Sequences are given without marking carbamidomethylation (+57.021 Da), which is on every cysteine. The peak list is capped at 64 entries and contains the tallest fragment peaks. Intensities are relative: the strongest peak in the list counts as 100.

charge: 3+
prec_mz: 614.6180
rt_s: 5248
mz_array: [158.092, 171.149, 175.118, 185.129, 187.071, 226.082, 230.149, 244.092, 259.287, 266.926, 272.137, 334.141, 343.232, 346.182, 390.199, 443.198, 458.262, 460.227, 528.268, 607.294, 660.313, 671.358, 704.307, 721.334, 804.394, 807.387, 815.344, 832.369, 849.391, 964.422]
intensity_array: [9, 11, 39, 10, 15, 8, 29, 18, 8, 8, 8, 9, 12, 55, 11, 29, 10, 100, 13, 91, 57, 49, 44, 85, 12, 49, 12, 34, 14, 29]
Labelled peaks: 175.118 y1, 346.182 y3, 460.227 y4, 607.294 y5, 721.334 y6, 849.391 y7, 964.422 y8, 230.149 b2, 343.232 b3, 458.262 b4, 660.313 b6, 807.387 b7, 158.092 y1-NH3, 272.137 y2-NH3, 443.198 y4-NH3, 704.307 y6-NH3, 832.369 y7-NH3, 528.268 b5-NH3, 187.071 internal AD, 244.092 internal DQ, 334.141 internal DFA
Leading candidate: TKLDSDFADQNFNGNR
Probability correct: 99%
Elemental formula: C77H116N24O29
Mass error: -1.0 ppm
Intensity explained: 85%
Cleavages seen: 12 of 15
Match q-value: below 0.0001
Protein: Probable outer membrane protein (PA2760, Q9I083)
Location: 250-265

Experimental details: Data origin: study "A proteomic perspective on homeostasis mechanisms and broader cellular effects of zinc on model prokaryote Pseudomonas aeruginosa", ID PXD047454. Organism(s): Pseudomonas aeruginosa PAO1. Cell pellets lysed in HEPES/SDS, benzonase, DTT/iodoacetamide, magnetic bead (SP3-like) clean-up, trypsin digestion; C18 nanoLC 240-min gradient on Q Exactive, DDA top10 and DIA 24 m/z windows. Experimental condition: material: cells; medium: M9 minimal medium; time: 16 h (mid-log phase). Proteins were subjected to digestion with trypsin. MS/MS acquired on Q Exactive.